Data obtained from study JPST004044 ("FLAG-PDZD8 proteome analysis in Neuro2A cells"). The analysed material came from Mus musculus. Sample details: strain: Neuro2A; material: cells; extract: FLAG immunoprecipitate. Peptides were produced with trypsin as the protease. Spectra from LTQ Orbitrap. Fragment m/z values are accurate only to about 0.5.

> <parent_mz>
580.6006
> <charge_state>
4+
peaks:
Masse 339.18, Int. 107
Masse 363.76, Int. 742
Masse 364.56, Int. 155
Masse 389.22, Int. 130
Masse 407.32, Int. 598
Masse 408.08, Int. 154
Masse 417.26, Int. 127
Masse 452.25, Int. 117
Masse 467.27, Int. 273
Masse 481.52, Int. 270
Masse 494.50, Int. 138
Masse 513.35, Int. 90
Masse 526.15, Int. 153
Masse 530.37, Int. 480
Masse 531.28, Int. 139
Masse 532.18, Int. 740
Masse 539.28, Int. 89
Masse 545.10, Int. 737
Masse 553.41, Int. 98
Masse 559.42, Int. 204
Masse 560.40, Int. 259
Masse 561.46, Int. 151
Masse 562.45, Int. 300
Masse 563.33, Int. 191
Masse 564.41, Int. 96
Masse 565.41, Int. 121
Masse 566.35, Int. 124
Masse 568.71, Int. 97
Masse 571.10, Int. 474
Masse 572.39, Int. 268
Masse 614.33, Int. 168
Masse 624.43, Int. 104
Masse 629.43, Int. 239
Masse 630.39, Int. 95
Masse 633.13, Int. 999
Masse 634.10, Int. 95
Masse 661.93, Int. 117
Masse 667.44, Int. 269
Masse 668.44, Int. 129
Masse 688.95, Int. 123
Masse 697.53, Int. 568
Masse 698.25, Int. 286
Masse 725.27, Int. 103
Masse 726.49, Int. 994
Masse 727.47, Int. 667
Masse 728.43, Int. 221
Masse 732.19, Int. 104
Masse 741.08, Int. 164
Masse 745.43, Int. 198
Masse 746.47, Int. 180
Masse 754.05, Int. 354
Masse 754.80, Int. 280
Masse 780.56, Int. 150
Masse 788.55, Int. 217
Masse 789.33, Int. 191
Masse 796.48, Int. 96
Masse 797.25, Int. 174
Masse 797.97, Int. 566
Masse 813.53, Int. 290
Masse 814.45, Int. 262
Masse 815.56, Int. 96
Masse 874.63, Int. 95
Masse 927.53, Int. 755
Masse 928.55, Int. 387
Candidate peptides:
1) [Carbamidomethyl]-RTPTTLSIKPLGAISPVLNRK - 70%
Observed mass: 2318.373 Da
Peak identities: y6++ 363.76, y7++ 407.32, y3 417.26, b4 513.35, y4 530.37, y4 isotope 531.28, b5 614.33, y5 629.43, y5 isotope 630.39, y12++ 633.13, b12++ 661.93, y6 726.49, b7-H2O or y7-NH3 796.48, y7 813.53, b8 927.53, b8 isotope 928.55